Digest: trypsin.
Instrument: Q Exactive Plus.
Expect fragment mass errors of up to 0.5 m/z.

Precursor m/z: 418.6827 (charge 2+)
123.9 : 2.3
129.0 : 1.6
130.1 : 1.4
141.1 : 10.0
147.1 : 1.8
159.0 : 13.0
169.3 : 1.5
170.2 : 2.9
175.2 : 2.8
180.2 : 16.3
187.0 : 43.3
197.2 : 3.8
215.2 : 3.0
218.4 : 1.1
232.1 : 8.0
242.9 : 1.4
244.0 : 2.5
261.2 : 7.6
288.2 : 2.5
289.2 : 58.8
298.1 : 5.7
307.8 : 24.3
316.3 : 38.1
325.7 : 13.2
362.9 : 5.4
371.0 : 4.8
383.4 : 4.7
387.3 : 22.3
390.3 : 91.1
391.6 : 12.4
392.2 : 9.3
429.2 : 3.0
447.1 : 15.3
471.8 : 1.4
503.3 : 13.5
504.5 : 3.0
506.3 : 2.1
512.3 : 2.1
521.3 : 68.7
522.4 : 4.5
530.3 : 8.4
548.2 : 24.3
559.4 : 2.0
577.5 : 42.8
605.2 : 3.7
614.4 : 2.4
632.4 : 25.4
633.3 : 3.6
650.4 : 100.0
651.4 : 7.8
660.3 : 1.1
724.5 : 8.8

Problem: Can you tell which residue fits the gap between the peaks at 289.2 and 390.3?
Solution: A gap of 101.1 fits threonine (T), residue mass 101.0.

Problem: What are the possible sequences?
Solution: GEEMTGGR
Reliability: secure

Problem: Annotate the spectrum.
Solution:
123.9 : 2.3 unassigned
129.0 : 1.6 unassigned
130.1 : 1.4 unassigned
141.1 : 10.0 unassigned
147.1 : 1.8 unassigned
159.0 : 13.0 a2
169.3 : 1.5 unassigned
170.2 : 2.9 unassigned
175.2 : 2.8 y1
180.2 : 16.3 unassigned
187.0 : 43.3 b2
197.2 : 3.8 unassigned
215.2 : 3.0 y2-NH3
218.4 : 1.1 unassigned
232.1 : 8.0 y2
242.9 : 1.4 unassigned
244.0 : 2.5 unassigned
261.2 : 7.6 y5++
288.2 : 2.5 a3
289.2 : 58.8 y3
298.1 : 5.7 b3-H2O
307.8 : 24.3 unassigned
316.3 : 38.1 b3
325.7 : 13.2 y6++
362.9 : 5.4 unassigned
371.0 : 4.8 unassigned
383.4 : 4.7 unassigned
387.3 : 22.3 unassigned
390.3 : 91.1 y4
391.6 : 12.4 unassigned
392.2 : 9.3 unassigned
429.2 : 3.0 b4-H2O
447.1 : 15.3 b4
471.8 : 1.4 unassigned
503.3 : 13.5 y5-H2O
504.5 : 3.0 y5-H2O iso1
506.3 : 2.1 unassigned
512.3 : 2.1 unassigned
521.3 : 68.7 y5
522.4 : 4.5 y5 iso1
530.3 : 8.4 b5-H2O
548.2 : 24.3 b5
559.4 : 2.0 unassigned
577.5 : 42.8 unassigned
605.2 : 3.7 b6
614.4 : 2.4 unassigned
632.4 : 25.4 y6-H2O
633.3 : 3.6 unassigned
650.4 : 100.0 y6
651.4 : 7.8 y6 iso1
660.3 : 1.1 unassigned
724.5 : 8.8 unassigned

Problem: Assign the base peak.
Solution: At m/z 650.4 the ion is y6, which denotes the last 6 residues (EMTGGR), charge 1+.

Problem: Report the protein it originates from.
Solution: Ribonuclease 3 (rnc, P51833), residues 120 to 127.

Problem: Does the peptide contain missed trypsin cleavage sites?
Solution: None present.